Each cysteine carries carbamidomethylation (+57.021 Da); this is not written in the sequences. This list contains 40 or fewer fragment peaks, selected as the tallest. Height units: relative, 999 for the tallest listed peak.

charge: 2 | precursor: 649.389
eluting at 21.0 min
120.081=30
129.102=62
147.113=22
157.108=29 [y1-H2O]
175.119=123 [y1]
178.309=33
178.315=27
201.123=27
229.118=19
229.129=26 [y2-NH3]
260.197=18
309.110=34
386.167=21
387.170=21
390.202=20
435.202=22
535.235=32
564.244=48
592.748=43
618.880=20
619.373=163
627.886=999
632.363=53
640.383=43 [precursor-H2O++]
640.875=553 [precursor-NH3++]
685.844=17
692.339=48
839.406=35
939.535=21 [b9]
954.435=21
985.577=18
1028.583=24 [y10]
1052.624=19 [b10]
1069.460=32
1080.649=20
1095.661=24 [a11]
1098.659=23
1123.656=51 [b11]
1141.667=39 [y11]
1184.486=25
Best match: RLGPGTR[+0.9840]LSLAR
P(correct): 0.35
Also possible: none found

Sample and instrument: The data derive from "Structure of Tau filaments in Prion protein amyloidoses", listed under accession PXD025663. Source species: Homo sapiens. Experimental condition: material: frontal cortex; clinical group: Alzheimer disease; extract: sarkosyl-insoluble Tau fraction. Enzyme: trypsin. Setup: Orbitrap Fusion Lumos, HCD.